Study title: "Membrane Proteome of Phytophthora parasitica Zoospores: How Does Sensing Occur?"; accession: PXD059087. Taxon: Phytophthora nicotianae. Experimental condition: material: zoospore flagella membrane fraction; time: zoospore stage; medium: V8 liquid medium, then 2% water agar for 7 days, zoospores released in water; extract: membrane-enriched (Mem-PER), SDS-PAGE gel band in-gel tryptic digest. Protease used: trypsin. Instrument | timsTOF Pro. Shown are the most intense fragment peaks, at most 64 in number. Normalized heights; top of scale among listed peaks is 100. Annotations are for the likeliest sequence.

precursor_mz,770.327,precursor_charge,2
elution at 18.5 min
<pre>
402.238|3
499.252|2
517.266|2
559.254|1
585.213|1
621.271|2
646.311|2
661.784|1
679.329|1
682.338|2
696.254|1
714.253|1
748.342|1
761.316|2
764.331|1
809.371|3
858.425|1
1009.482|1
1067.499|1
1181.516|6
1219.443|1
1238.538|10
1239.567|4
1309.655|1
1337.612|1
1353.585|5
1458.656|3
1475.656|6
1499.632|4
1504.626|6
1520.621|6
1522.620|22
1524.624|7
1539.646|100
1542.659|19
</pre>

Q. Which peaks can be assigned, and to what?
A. 402.238: y4, 517.266: y5, 646.311: y6, 809.371: y7, 1181.516: y10, 1238.538: y11, 1353.585: y12, 499.252: y5-H2O, 585.213: b5-H2O, 714.253: b6-NH3, 761.316: prec-H2O++, 1539.646: prec

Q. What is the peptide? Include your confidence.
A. WDGPM[+15.9949]QYEDPTGK
Match confidence: 99%

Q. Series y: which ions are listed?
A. y4, y5, y6, y7, y10, y11 and y12.